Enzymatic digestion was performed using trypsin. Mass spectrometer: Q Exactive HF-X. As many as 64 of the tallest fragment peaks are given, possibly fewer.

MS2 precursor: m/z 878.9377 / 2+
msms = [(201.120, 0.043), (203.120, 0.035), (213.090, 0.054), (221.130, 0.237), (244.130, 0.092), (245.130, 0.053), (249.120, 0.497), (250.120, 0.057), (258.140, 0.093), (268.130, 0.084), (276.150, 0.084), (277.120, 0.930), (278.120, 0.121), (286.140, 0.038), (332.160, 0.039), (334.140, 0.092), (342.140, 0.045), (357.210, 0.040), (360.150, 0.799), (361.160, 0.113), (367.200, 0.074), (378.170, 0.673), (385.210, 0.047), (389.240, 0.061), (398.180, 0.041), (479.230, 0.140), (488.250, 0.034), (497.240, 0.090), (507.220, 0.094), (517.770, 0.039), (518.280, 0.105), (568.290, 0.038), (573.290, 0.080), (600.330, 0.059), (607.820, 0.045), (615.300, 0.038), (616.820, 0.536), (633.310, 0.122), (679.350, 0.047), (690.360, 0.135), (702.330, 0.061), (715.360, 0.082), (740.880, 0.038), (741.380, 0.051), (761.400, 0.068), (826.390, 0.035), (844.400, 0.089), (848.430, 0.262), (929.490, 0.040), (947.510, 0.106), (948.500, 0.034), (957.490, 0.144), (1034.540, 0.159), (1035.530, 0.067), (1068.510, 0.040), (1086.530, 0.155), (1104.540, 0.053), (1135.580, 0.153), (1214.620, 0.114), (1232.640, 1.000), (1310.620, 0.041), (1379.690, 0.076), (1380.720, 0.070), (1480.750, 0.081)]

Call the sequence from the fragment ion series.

Converting the precursor at m/z 878.9377 (2+) to neutral mass gives 1755.861 Da.

Reading from the C-terminal end, the y series starts at water plus a proton (19.018):
y2 276.150: +257.132 = maybe A + W, or E + K, or R + T; order not shown
y3 389.240: +113.090 = L/I
y4 518.280: +129.040 = E
y5 633.310: +115.030 = D
y6 761.400: +128.090 = K
y7 848.430: +87.030 = S
y8 947.510: +99.080 = V
y9 1034.540: +87.030 = S
y10 1135.580: +101.040 = T
y11 1232.640: +97.060 = P
y12 1379.690: +147.050 = F
y13 1480.750: +101.060 = T
From the last y ion to the whole peptide (MH+): 276.12 = maybe E + F; order not shown

b ions: N-terminus first, starting mass one proton (1.007):
b2 277.120: +276.113 = maybe E + F; order not shown
b3 378.170: +101.050 = T

Sequence with mass gaps: [gap 276.113]TFPTSVSKDEL[gap 257.132]. Mass does not tell L from I, so L stands for either.

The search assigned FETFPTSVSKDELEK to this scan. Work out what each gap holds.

FE accounts for the 276.113 gap (calc. 276.111).
EK accounts for the 257.132 gap (calc. 257.138).
Calculated mass 1755.857 Da; observed 1755.861 Da.

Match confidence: 99%
Fragment matches: [(276.15, "y2"), (389.24, "y3"), (518.28, "y4"), (633.31, "y5"), (761.40, "y6"), (848.43, "y7"), (947.51, "y8"), (1034.54, "y9"), (517.77, "y9++"), (1135.58, "y10"), (568.29, "y10++"), (1232.64, "y11"), (616.82, "y11++"), (1379.69, "y12"), (690.36, "y12++"), (1480.75, "y13"), (740.88, "y13++"), (277.12, "b2"), (378.17, "b3"), (258.14, "y2-H2O"), (615.30, "y5-H2O"), (929.49, "y8-H2O"), (1214.62, "y11-H2O"), (607.82, "y11-H2O++"), (360.15, "b3-H2O"), (507.22, "b4-H2O"), (249.12, "a2"), (244.13, "internal KD"), (245.13, "internal FP"), (268.13, "internal PTS-H2O"), (286.14, "internal PTS"), (385.21, "internal PTSV"), (600.33, "internal PTSVSK"), (741.38, "y13++ 13C")]